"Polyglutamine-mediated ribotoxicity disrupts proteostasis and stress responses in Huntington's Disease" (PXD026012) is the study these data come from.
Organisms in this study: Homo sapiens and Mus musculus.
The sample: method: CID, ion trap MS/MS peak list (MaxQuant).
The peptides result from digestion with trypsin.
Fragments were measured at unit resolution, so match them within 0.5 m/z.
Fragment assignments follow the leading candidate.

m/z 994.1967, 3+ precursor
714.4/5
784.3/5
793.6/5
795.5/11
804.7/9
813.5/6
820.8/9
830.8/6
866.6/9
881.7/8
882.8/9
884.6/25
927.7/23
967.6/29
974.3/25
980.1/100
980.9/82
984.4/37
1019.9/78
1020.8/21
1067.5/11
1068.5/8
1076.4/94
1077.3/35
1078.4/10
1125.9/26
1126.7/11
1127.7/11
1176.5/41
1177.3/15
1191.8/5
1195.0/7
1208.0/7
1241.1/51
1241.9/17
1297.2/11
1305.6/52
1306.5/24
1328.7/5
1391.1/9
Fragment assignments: y9+ 1067.5; y14++ 784.3; y18++ 984.4; y19++ 1019.9; y20++ 1076.4; y22++ 1176.5; y23++ 1241.1; y24++ 1305.6; b6-NH3+ 714.4; b7-NH3+ 813.5; y21++ or b21++ 1125.9; y9+ iso1 1068.5
Putative IDs:
1. (+43.01)-LSKEETVLATVQALQTASHLSQQADLR 0.25
2. LSK(+43.01)EETVLATVQALQTASHLSQQADLR 0.15
The site of the modification is ambiguous.
Measured neutral mass: 2979.568 Da